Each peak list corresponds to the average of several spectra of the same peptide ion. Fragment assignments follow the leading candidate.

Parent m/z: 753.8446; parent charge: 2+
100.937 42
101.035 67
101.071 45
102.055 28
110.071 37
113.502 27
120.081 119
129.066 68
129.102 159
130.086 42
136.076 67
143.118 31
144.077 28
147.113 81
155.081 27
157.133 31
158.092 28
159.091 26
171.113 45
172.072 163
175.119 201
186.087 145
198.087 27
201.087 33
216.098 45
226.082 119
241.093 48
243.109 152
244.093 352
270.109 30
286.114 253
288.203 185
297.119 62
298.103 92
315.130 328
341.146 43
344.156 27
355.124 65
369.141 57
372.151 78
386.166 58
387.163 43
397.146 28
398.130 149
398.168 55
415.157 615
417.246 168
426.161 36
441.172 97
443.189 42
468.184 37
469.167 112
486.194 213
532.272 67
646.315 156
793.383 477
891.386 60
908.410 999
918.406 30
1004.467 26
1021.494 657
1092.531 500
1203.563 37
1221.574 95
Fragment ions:
| m/z | ion |
|---|---|
| 101.035 | b1+ |
| 102.055 | Imm-E |
| 120.081 | Imm-F |
| 144.077 | a2+ |
| 158.092 | y1-NH3+ |
| 172.072 | b2+ |
| 175.119 | y1+ |
| 186.087 | int(AN) |
| 201.087 | int(EA) |
| 216.098 | int(NE-CO) |
| 226.082 | int(NE-H2O) |
| 244.093 | int(NE) |
| 286.114 | b3+ |
| 288.203 | y2+ |
| 297.119 | int(ANE-H2O) |
| 315.130 | int(ANE) |
| 386.166 | int(ANEA) |
| 387.163 | a4+ |
| 397.146 | b4-H2O+ |
| 398.130 | b4-NH3+ |
| 415.157 | b4+ |
| 417.246 | y3+ |
| 468.184 | b5-H2O+ |
| 469.167 | b5-NH3+ |
| 486.194 | b5+ |
| 532.272 | y4+ |
| 646.315 | y5+ |
| 793.383 | y6+ |
| 891.386 | y7-NH3+ |
| 908.410 | y7+ |
| 1004.467 | y8-NH3+ |
| 1021.494 | y8+ |
| 1092.531 | y9+ |
| 1203.563 | y10-H2O+ |
| 1221.574 | y10+ |
Plausible peptides: {"(carb)-GANEAIDFNDELR": "99%"}
Modifications: carbamylation on the N-terminus | Molecular formula: C62H95N19O25 | Bond coverage: 12 of 12 | Protein match: Lysine--tRNA ligase, heat inducible (lysU, P0A8N5) | Protein positions: 8-20 | Protein's organism: Escherichia coli | Order not shown by the fragments: none

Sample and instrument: The sample was sourced from Escherichia coli. The fragmentation method was HCD.